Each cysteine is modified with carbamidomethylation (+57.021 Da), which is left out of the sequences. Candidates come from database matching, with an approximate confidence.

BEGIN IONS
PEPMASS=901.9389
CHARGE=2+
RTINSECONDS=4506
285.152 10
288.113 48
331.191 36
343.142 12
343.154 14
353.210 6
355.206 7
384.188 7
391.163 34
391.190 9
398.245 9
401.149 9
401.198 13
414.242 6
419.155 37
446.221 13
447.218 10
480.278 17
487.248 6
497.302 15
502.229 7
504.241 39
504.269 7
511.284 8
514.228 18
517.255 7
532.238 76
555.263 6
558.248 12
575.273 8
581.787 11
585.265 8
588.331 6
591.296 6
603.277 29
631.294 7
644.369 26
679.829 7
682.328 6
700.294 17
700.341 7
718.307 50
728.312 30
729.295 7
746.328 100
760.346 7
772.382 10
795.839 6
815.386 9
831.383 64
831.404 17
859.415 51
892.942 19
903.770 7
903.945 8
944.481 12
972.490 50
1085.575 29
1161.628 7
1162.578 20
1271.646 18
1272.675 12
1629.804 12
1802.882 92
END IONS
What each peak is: 331.19 [y3]; 446.22 [y4]; 517.26 [y5]; 631.29 [y6]; 746.33 [y7]; 859.42 [y8]; 972.49 [y9]; 1085.58 [y10]; 1271.65 [y12]; 288.11 [b3]; 419.16 [b4]; 532.24 [b5]; 603.28 [b6]; 718.31 [b7]; 831.38 [b8]; 944.48 [b9]; 728.31 [y7-H2O]; 729.30 [y7-NH3]; 401.15 [b4-H2O]; 514.23 [b5-H2O]; 585.27 [b6-H2O]; 700.29 [b7-H2O]; 391.16 [a4]; 504.24 [a5]; 892.94 [precursor-H2O++]
Best candidate: TADMIADILIDNADPSK
Confidence: almost certain, 99%
Mods: none | Theoretical neutral mass: 1801.8768 Da | Matched intensity: 63% | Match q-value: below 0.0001 | Precursor neutral mass: 1801.863 Da

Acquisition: Proteolysis: trypsin.